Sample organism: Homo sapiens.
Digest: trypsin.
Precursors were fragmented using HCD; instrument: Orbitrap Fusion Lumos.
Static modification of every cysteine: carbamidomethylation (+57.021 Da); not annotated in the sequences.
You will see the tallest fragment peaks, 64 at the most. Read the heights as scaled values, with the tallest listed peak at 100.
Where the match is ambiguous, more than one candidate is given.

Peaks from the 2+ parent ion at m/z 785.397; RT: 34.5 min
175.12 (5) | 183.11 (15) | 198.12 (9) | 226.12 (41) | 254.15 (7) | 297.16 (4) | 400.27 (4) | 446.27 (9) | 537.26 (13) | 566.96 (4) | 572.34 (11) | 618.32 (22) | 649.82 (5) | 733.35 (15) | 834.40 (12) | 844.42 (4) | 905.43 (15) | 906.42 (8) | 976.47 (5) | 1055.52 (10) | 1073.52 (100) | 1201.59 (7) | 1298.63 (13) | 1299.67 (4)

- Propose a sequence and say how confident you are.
  VTAPQPAATN[Deamidated]GDLASR
How sure: 0.99
Alternatives: nothing close

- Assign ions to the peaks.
  y1 (175.12) | b2-H2O (183.11) | int. PQ-CO (198.12) | int. PQ (226.12) | b3-H2O (254.15) | int. APQ (297.16) | y4 (446.27) | y11++ (537.26) | y6 (618.32) | y13++ (649.82) | y7 (733.35) | y8 (834.40) | y9 (905.43) | y10 (976.47) | y11-H2O (1055.52) | y11 (1073.52) | y12 (1201.59) | y13 (1298.63)

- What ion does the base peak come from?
  The ion observed at m/z 1073.52 is y11. It represents the last 11 residues (PAATNGDLASR), charge 1+.

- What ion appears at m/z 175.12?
  m/z 175.12: y1, the last residue (R), charge 1+.